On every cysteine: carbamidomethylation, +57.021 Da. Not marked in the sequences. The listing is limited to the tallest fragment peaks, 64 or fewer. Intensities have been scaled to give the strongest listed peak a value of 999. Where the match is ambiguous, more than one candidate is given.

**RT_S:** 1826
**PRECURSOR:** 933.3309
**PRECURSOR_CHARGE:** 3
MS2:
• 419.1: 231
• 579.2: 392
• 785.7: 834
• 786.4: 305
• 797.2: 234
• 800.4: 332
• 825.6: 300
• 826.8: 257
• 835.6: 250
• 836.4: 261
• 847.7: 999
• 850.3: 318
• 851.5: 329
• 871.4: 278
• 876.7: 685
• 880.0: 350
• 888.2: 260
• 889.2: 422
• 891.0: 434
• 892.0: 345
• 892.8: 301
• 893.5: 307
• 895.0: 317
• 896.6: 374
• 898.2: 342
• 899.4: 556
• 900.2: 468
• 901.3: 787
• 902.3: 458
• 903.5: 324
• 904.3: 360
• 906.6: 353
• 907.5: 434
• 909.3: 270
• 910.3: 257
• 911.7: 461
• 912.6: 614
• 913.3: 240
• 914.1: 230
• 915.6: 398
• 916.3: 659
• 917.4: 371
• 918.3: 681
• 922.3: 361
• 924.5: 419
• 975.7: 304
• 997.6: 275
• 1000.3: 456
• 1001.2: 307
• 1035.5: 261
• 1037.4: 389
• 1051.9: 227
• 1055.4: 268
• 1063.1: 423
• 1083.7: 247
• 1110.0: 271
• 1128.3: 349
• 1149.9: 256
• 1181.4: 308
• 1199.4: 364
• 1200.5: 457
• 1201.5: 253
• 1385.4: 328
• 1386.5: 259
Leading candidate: M(+15.99)DACCCSVGAAWGTEECEECPM(+15.99)R [0.90]
Modifications: oxidation on M1 and oxidation on M22
Calculated mass: 2796.9675 Da
Mass error: +1.2 ppm
Backbone bonds with an ion: 8 of 22
Protein's organism: Homo sapiens
Precursor neutral mass: 2796.971 Da
Order not fixed by the main ion series: M1-V8, G13-E16, C17-E19, P21-R23
Peak labels:
* 419.1 = y3
* 579.2 = y4
* 997.6 = y7
* 800.4 = y12 2+
* 835.6 = y13 2+
* 871.4 = y14 2+
* 900.2 = y15 2+
* 1000.3 = b8
* 1128.3 = b10
* 1199.4 = b11
* 1385.4 = b12
* 901.3 = b7 or b16 2+
* 1001.2 = b8 iso1
* 1386.5 = b12 iso1

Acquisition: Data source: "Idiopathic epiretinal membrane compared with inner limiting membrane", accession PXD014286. Sample origin: Homo sapiens. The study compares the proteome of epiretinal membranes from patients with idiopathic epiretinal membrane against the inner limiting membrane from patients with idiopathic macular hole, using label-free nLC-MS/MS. Experimental condition: material: epiretinal membrane; clinical group: idiopathic epiretinal membrane. The proteins were cleaved with trypsin. Fragment spectra were generated by CID and measured on Orbitrap Fusion. MS2 resolution: low (0.5 m/z tolerance).